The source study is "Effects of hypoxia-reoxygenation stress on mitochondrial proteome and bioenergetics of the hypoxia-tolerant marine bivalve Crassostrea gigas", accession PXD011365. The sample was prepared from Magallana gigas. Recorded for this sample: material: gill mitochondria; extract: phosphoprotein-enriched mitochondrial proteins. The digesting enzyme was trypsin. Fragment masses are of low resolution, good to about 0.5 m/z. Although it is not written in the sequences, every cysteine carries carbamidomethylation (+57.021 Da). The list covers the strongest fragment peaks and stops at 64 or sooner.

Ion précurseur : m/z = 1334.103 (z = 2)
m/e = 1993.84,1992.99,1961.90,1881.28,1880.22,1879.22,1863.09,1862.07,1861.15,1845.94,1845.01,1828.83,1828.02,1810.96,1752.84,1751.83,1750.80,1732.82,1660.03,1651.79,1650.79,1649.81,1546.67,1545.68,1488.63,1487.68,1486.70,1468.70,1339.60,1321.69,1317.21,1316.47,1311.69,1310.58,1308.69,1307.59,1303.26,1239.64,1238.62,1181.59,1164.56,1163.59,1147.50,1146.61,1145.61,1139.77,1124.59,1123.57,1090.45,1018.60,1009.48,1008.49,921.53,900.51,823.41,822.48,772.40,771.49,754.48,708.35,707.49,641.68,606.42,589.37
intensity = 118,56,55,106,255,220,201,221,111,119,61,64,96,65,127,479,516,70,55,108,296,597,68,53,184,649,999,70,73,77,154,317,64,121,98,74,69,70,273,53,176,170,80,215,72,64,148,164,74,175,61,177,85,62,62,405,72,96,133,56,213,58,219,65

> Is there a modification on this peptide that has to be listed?
Nope.

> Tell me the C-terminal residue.
That is lysine (K).

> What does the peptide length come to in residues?
Residues: 24.

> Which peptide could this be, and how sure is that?
* NEMLTSLQTYFTDDSVDTGSEVSK (prob. 99%)

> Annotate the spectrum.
{"1486.70": "y14", "1487.68": "y14 iso1", "1649.81": "y15", "1750.80": "y16", "1751.83": "y16 iso1", "822.48": "y8", "1650.79": "y15 iso1", "1238.62": "y12", "606.42": "y6", "707.49": "y7", "1008.49": "y10", "1164.56": "b10-17", "1018.60": "b9", "1163.59": "b10-18", "1123.57": "y11", "1310.58": "b11-18", "1845.94": "b16", "771.49": "b7-18", "1828.02": "b16-18", "921.53": "y9", "1321.69": "y13-18", "1339.60": "y13", "1239.64": "y12 iso1", "1468.70": "y14-18", "1732.82": "y16-18", "823.41": "y8 iso1", "900.51": "b8-17", "1009.48": "y10 iso1", "708.35": "y7 iso1", "1181.59": "b10"}

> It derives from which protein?
Tetraspanin (A0A8W8KQ10), residues 131 to 154.

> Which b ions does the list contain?
b9, b10 and b16.

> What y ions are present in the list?
y6, y7, y8, y9, y10, y11, y12, y13, y14, y15 and y16.

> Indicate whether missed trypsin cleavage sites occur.
It has none.